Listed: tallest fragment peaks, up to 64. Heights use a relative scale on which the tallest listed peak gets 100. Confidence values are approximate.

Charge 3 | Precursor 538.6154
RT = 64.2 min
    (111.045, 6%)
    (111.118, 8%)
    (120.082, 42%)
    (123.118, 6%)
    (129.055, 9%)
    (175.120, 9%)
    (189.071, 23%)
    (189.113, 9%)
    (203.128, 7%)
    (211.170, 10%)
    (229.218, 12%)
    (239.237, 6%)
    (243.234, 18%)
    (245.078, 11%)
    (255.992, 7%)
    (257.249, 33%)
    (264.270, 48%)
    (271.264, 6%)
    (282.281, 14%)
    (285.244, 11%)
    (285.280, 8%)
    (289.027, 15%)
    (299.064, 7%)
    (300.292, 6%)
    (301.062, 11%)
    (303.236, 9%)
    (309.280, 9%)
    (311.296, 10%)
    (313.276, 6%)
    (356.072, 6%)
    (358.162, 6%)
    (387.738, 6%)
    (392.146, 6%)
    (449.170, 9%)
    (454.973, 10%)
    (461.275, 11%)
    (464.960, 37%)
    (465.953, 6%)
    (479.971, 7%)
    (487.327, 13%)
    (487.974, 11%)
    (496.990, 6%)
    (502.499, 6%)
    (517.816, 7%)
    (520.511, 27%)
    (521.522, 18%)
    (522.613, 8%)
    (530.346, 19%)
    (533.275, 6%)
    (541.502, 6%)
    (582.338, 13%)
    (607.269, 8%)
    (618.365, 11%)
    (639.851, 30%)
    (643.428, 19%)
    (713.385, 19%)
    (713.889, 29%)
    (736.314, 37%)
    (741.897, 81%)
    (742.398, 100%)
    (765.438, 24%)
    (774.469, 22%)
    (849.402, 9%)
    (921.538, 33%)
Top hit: MGFDEIFMINLKR, probability 99%
Chemical formula: C73H116N18O19S2
Precursor mass error: +8.5 ppm
Explained intensity: 47%
Bond coverage: 10 of 12
Protein match: Procollagen galactosyltransferase 2 (COLGALT2, Q8IYK4)
Residues: 339-351
Observed mass: 1612.824 Da
Fragment matches:
    (111.045, 6%) "none"
    (111.118, 8%) "none"
    (120.082, 42%) "immonium F"
    (123.118, 6%) "none"
    (129.055, 9%) "none"
    (175.120, 9%) "y1"
    (189.071, 23%) "b2"
    (189.113, 9%) "none"
    (203.128, 7%) "none"
    (211.170, 10%) "none"
    (229.218, 12%) "none"
    (239.237, 6%) "none"
    (243.234, 18%) "none"
    (245.078, 11%) "none"
    (255.992, 7%) "none"
    (257.249, 33%) "none"
    (264.270, 48%) "none"
    (271.264, 6%) "none"
    (282.281, 14%) "none"
    (285.244, 11%) "none"
    (285.280, 8%) "none"
    (289.027, 15%) "none"
    (299.064, 7%) "none"
    (300.292, 6%) "none"
    (301.062, 11%) "none"
    (303.236, 9%) "none"
    (309.280, 9%) "none"
    (311.296, 10%) "none"
    (313.276, 6%) "none"
    (356.072, 6%) "none"
    (358.162, 6%) "DEI internal"
    (387.738, 6%) "y6++"
    (392.146, 6%) "FDE internal"
    (449.170, 9%) "GFDE internal"
    (454.973, 10%) "none"
    (461.275, 11%) "y7++"
    (464.960, 37%) "none"
    (465.953, 6%) "none"
    (479.971, 7%) "none"
    (487.327, 13%) "none"
    (487.974, 11%) "none"
    (496.990, 6%) "none"
    (502.499, 6%) "none"
    (517.816, 7%) "y8++"
    (520.511, 27%) "none"
    (521.522, 18%) "none"
    (522.613, 8%) "none"
    (530.346, 19%) "y4"
    (533.275, 6%) "none"
    (541.502, 6%) "none"
    (582.338, 13%) "y9++"
    (607.269, 8%) "none"
    (618.365, 11%) "none"
    (639.851, 30%) "y10++"
    (643.428, 19%) "y5"
    (713.385, 19%) "y11++"
    (713.889, 29%) "y11++ M+1"
    (736.314, 37%) "none"
    (741.897, 81%) "y12++"
    (742.398, 100%) "y12++ M+1"
    (765.438, 24%) "none"
    (774.469, 22%) "y6"
    (849.402, 9%) "none"
    (921.538, 33%) "y7"

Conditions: organism=Homo sapiens. Enzymatic digestion was performed using trypsin. MS/MS fragmentation: HCD.